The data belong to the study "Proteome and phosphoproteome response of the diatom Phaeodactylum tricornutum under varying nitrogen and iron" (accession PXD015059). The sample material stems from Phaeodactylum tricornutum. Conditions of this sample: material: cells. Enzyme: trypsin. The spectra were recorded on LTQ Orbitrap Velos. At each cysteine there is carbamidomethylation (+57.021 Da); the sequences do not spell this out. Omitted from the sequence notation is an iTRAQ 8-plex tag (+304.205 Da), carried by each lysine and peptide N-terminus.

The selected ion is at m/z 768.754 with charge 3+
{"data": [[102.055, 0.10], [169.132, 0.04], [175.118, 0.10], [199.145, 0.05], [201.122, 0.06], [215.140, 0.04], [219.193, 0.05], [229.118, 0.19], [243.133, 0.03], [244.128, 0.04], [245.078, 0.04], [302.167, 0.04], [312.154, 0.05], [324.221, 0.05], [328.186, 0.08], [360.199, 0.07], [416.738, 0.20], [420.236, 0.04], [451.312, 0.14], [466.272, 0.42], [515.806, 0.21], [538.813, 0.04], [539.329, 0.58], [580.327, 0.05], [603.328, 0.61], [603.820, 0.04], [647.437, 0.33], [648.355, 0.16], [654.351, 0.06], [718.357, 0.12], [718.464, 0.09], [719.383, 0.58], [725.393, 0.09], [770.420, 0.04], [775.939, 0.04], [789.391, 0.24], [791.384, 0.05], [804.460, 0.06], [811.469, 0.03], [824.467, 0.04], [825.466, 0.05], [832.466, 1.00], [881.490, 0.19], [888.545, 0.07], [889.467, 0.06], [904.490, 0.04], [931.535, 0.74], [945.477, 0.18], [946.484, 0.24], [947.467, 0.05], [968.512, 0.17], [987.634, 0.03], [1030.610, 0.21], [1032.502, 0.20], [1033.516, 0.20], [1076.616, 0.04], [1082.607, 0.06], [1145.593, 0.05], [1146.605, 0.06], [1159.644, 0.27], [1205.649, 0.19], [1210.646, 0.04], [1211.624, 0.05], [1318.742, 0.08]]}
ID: DLDAIVVELSGVADPM(ox)AIR
Match probability: 99%
PTMs: oxidation on M16
Theoretical neutral mass: 2303.2350 Da
Intensity explained: 64%
Cleavages seen: 13 of 18
Precursor neutral mass: 2303.240 Da
Labelled peaks:
102.055,immonium E
175.118,y1
199.145,int. VV
201.122,int. LS
215.140,int. EL-CO
229.118,int. LD
243.133,int. EL
244.128,int. SGV
302.167,y5 2+
328.186,int. VVE
420.236,b1
539.329,y5-CH4SO
603.328,y5
648.355,b3
654.351,y6-CH4SO
718.357,y6
719.383,b4
725.393,y7-CH4SO
789.391,y7
832.466,b5
931.535,b6
945.477,y9
968.512,y10-CH4SO
1030.610,b7
1032.502,y10
1145.593,y11
1146.605,y11 isotope
1159.644,b8